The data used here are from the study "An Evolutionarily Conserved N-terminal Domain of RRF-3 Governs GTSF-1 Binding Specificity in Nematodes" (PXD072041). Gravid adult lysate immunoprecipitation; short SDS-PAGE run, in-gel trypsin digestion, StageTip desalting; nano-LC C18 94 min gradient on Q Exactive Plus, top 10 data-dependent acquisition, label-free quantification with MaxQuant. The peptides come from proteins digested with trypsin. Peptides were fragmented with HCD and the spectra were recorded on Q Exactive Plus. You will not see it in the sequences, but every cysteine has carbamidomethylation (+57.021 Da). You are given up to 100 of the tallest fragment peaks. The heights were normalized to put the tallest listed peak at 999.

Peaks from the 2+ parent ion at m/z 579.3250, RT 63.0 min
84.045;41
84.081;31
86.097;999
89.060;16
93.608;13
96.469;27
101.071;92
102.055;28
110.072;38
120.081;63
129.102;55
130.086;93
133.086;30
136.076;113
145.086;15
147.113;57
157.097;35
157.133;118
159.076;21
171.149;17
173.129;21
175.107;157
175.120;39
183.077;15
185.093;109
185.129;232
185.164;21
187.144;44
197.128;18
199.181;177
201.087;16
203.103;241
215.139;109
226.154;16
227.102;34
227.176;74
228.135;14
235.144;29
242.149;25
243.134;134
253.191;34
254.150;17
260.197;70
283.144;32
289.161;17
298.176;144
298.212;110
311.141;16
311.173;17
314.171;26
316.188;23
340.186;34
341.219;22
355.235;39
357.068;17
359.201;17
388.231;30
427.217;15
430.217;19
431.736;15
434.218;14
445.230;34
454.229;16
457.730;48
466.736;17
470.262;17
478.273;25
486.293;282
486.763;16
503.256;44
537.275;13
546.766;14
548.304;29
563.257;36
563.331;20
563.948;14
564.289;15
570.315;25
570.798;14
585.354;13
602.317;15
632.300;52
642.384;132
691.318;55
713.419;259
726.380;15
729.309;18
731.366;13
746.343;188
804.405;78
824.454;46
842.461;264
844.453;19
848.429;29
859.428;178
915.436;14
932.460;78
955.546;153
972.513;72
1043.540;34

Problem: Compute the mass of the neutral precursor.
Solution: 1156.635 Da = 2 × (m/z − 1.00728).

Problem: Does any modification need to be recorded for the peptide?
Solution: None to report.

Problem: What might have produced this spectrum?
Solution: TTIEAGVPEIK (very high)

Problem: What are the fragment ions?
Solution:
- 84.05: imm(E-H2O)
- 84.08: imm(K-NH3)
- 86.10: imm(L/I)
- 102.06: imm(E)
- 129.10: y1-H2O
- 130.09: y1-NH3
- 147.11: y1
- 157.10: int GV
- 175.11: a2
- 183.08: int EA-H2O
- 185.09: b2-H2O
- 187.14: int TI-CO
- 197.13: int VP
- 201.09: int EA
- 203.10: b2
- 215.14: int TI
- 227.10: int PE
- 228.14: int AGV
- 243.13: int IE
- 254.15: int GVP
- 260.20: y2
- 298.18: b3-H2O
- 314.17: int IEA
- 316.19: b3
- 340.19: int PEI
- 427.22: b4-H2O
- 445.23: b4
- 478.27: y9(2+)
- 486.29: y4
- 570.32: parent-H2O(2+)
- 642.38: y6
- 713.42: y7
- 824.45: y8-H2O
- 842.46: y8
- 955.55: y9

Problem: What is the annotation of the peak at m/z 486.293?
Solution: The peak at m/z 486.293 is y4: the last 4 residues (PEIK), charge 1+.